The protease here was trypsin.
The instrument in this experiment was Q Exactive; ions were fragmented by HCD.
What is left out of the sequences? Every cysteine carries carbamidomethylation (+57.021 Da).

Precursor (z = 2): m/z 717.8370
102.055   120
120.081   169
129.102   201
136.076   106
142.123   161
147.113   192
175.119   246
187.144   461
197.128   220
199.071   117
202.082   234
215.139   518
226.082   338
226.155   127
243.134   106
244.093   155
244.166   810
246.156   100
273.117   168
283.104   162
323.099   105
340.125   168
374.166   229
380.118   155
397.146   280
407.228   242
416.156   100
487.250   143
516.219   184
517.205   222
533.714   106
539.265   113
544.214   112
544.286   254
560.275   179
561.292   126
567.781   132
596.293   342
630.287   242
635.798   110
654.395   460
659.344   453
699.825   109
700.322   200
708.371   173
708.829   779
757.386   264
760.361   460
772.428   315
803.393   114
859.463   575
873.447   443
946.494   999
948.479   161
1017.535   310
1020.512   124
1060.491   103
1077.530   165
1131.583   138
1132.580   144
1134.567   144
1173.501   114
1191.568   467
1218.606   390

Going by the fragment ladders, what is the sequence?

The precursor, m/z 717.8370 with charge state 2+, has neutral mass 1433.659 Da.

Beginning at water plus a proton (19.018), read the y ions from the C-terminus:
y1 147.113: +128.095 = K
y2 244.166: +97.053 = P
y3 407.228: +163.062 = Y
y4 544.286: +137.058 = H
y6 760.361: +216.075 = a gap that may be D + T, or E + S (this step gives no order)
y7 873.447: +113.086 = L/I
y8 1020.512: +147.065 = F
y9 1077.530: +57.018 = G
y(n) 1191.568: +114.038 = maybe N, or G + G
Between the last y ion and the whole peptide (MH+): 243.10 = a gap that may be D + Q, or E + N, or G + W (this step gives no order)

Partial sequence: {243.10}{114.038}GFL{216.075}HYPK. Leu and Ile weigh the same, so both are written L.

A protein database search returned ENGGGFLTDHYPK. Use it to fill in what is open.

243.10 Da is EN, whose residues add up to 243.086.
114.038 Da is GG, whose residues add up to 114.043.
216.075 Da is TD, whose residues add up to 216.075.
Whole peptide: calculated 1433.658 Da, measured 1433.659.

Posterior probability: 99%
Annotated peaks: [(147.113, "y1"), (244.166, "y2"), (407.228, "y3"), (544.286, "y4"), (760.361, "y6"), (873.447, "y7"), (1020.512, "y8"), (1077.530, "y9"), (539.265, "y9^2"), (567.781, "y10^2"), (1191.568, "y11"), (596.293, "y11^2"), (244.093, "b2"), (129.102, "y1-H2O"), (226.155, "y2-H2O"), (226.082, "b2-H2O"), (283.104, "b3-H2O"), (340.125, "b4-H2O"), (397.146, "b5-H2O"), (544.214, "b6-H2O"), (1173.501, "b11-H2O"), (102.055, "a1"), (273.117, "a3"), (708.829, "precursor-H2O^2"), (187.144, "int. LT-CO"), (197.128, "int. LT-H2O"), (215.139, "int. LT"), (416.156, "int. DHY"), (517.205, "int. TDHY"), (120.081, "Imm-F"), (136.076, "Imm-Y")]